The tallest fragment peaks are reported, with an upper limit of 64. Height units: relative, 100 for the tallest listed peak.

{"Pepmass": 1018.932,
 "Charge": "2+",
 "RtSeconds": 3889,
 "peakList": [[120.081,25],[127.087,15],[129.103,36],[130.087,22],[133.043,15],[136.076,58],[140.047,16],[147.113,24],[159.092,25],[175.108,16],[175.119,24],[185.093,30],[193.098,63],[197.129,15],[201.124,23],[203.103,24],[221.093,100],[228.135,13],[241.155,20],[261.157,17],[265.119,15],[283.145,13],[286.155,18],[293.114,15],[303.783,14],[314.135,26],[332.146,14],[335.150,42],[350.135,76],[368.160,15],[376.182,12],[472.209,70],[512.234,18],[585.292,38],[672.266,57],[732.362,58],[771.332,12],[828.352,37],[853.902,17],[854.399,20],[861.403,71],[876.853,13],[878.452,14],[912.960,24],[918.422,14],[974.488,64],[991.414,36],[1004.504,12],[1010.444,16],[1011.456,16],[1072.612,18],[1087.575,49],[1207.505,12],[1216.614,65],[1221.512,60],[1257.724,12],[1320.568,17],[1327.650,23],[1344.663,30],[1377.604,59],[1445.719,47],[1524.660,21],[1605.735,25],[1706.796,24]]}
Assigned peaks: 120.081 [Imm-F] | 129.103 [y1-H2O] | 130.087 [y1-NH3] | 133.043 [Imm-C(cam)] | 136.076 [Imm-Y] | 147.113 [y1] | 193.098 [a2] | 221.093 [b2] | 332.146 [y3-NH3] | 350.135 [b3] | 368.160 [int(YFG)] | 512.234 [y4] | 672.266 [y5] | 771.332 [y6] | 828.352 [y7] | 991.414 [y8] | 1221.512 [y10] | 1320.568 [y11] | 1377.604 [y12] | 1524.660 [y13]
Proposed peptide: GYEYFGVSE[Methyl]YGVC[Carbamidomethyl]YSDK
Confidence: high, 90%
PTMs: methylation on E9 and carbamidomethylation on C13
Formula: C93H125N19O31S
Matched intensity: 40%
Bond coverage: 12 of 16
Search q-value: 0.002
Residues whose order the peaks leave open: G1-Y2, S8-E9, Y14-D16

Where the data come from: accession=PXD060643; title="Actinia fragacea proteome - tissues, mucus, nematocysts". The analysed material came from Actinia fragacea. The sample: extract: SDT buffer protein extract, trypsin digest. Protease for the digest: trypsin. How were the spectra acquired? On Q Exactive HF, using HCD.